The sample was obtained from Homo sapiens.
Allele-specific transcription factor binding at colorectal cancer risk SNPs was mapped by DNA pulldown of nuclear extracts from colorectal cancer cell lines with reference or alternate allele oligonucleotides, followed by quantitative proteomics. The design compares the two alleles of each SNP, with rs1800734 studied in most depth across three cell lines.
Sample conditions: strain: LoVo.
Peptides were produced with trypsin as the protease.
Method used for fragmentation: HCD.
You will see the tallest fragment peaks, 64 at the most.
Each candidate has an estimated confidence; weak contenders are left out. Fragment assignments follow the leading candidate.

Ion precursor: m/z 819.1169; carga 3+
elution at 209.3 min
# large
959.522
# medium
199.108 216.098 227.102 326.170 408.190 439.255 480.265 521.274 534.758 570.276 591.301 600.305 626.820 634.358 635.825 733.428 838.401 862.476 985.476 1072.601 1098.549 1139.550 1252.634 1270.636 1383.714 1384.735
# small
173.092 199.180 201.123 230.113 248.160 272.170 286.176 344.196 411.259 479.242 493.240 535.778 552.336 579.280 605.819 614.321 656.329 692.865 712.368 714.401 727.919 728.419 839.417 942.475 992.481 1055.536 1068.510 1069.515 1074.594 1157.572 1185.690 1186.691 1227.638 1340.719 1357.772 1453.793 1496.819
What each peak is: y_2 248.16 | y_3 408.19 | y_4 521.27 | y_5 634.36 | y_6 733.43 | y_7 862.48 | y_8 959.52 | y_8 2+ 480.27 | y_9 1072.60 | y_10 1185.69 | y_12 1357.77 | b_7 838.40 | b_8 985.48 | b_8 2+ 493.24 | b_9 1098.55 | b_10 2+ 600.31 | b_11 1270.64 | b_11 2+ 635.83 | b_12 1383.71 | b_13 1496.82 | b_10-H2O 2+ 591.30 | b_11-H2O 1252.63 | b_11-H2O 2+ 626.82 | int TA 173.09 | int PE-CO 199.11 | int PE 227.10 | int ITA 286.18 | int PEV 326.17 | int IPEV 439.26 | int PEVIL 552.34 | int PEVILC[Carbamidomethyl] 712.37 | y_10 M+1 1186.69
Top candidate: [Carbamyl]-LSAEHKEFITALIPEVILC[Carbamidomethyl]TK
Estimated confidence: near certain, 98%
Not ruled out: nothing close
Modified residues: carbamylation on the N-terminus and carbamidomethylation on C19
Elemental formula: C111H183N27O33S
Theoretical neutral mass: 2454.3192 Da
Intensity explained: 74%
Backbone bonds with an ion: 13 of 20
Protein: RRP12-like protein (RRP12, Q5JTH9)
Protein positions: 847-867
Taxon: Homo sapiens
Residues the ladder does not order: L1-E7, T20-K21